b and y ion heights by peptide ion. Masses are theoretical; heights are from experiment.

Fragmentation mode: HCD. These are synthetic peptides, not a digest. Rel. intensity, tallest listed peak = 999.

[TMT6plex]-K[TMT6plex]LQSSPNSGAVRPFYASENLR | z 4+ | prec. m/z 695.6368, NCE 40
175.119	999	y1
288.203	120	y2
294.218	330	b1^2+
350.760	220	b2^2+
402.246	300	y3
414.789	490	b3^2+
451.242	20	y11^3+
458.305	360	b4^2+
501.821	450	b5^2+
531.289	60	y4
548.775	30	y9^2+
550.347	20	b6^2+
562.002	90	b12^3+
587.428	140	b1
593.304	30	y16^3+
607.369	240	b7^2+
618.321	220	y5
626.825	30	y10^2+
643.375	80	b14^3+
650.885	140	b8^2+
676.359	60	y11^2+
679.396	340	b9^2+
689.358	270	y6
697.730	40	b15^3+
700.512	40	b2
714.914	380	b10^2+
764.448	130	b11^2+
783.905	70	y14^2+
793.434	90	b18^3+
828.571	70	b3
831.448	40	b19^3+
840.926	80	y15^2+
852.421	300	y7
869.143	50	b20^3+
889.453	230	y16^2+
915.603	70	b4
932.969	80	y17^2+
976.485	90	y18^2+
999.489	130	y8
1002.635	100	b5
1040.514	70	y19^2+
1096.542	839	y9

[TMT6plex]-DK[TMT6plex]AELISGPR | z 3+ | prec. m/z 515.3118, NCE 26
175.119	264	y1
272.172	80	y2
329.193	69	y3
345.197	425	b1
351.731	390	b2^2+
387.250	115	b3^2+
416.225	184	y4
451.771	850	b4^2+
508.313	735	b5^2+
529.309	149	y5
564.855	850	b6^2+
600.369	861	y9^2+
608.371	666	b7^2+
636.882	999	b8^2+
642.393	368	y6
685.408	368	b9^2+
771.436	103	y7
842.473	195	y8

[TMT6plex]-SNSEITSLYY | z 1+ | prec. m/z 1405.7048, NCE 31
317.202	100	b1
431.245	130	b2
518.277	130	b3
647.320	999	b4
760.404	519	b5
861.452	420	b6
948.484	509	b7
1061.568	290	b8
1224.631	90	b9